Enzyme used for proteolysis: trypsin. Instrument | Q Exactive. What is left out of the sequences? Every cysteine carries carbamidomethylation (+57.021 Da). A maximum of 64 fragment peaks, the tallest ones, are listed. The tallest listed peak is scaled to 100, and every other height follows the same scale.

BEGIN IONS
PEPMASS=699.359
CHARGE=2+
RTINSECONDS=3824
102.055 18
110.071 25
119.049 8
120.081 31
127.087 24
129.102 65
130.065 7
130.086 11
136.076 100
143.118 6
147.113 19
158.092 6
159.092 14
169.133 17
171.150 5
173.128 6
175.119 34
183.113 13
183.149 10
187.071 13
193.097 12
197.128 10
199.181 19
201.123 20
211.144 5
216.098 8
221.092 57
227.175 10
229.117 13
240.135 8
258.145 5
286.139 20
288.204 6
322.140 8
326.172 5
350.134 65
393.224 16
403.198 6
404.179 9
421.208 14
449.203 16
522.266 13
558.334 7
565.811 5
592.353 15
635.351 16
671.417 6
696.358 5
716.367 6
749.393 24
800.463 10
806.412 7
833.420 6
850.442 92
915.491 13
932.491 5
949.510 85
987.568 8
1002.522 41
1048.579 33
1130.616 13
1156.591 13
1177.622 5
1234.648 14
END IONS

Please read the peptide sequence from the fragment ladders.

Precursor record: m/z 699.359 | charge 2+ | neutral mass 1396.703 Da.

Stepping through the y ions from the C-terminus, beginning from water plus a proton (19.018):
y1 175.119: +156.101 = R
y3 393.224: +218.105 = tentatively A + F, order unknown
y4 522.266: +129.042 = E
y5 635.351: +113.085 = L/I
y6 749.393: +114.042 = N
y7 850.442: +101.049 = T
y8 949.510: +99.068 = V
y9 1048.579: +99.069 = V
y10 1177.622: +129.043 = E
y11 1234.648: +57.026 = G
MH+ minus the last y ion: 163.06 = Y

b ions: N-terminus first, starting mass one proton (1.007):
b2 221.092: +220.085 = tentatively G + Y, order unknown
b3 350.134: +129.042 = E
b4 449.203: +99.069 = V

That gives YGEVVTNLE<gap 218.105>R; these steps do not settle the rest. Leu and Ile weigh the same, so both are written L.

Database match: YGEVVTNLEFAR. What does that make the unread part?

The gap of 218.105 is FA, calculated 218.106.
Its calculated mass is 1396.699 Da, and the precursor gives 1396.703.

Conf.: very strong, 99%
Fragment ions:
Imm-Y 136.076
y7 850.442
y8 949.510
b3 350.134
b2 221.092
y1 175.119
y9 1048.579
Imm-F 120.081
y6 749.393
int(GEV) 286.139
int(VT) 201.123
Imm-E 102.055
y3 393.224
b4 449.203
y5 635.351
a4 421.208
y11 1234.648
y4 522.266
int(VT-H2O) 183.113
int(EV) 229.117
int(GE) 187.071
a2 193.097
int(TN) 216.098
a3 322.140
y1-NH3 158.092
int(VT-CO) 173.128
y7-NH3 833.420
y8-NH3 932.491
y10 1177.622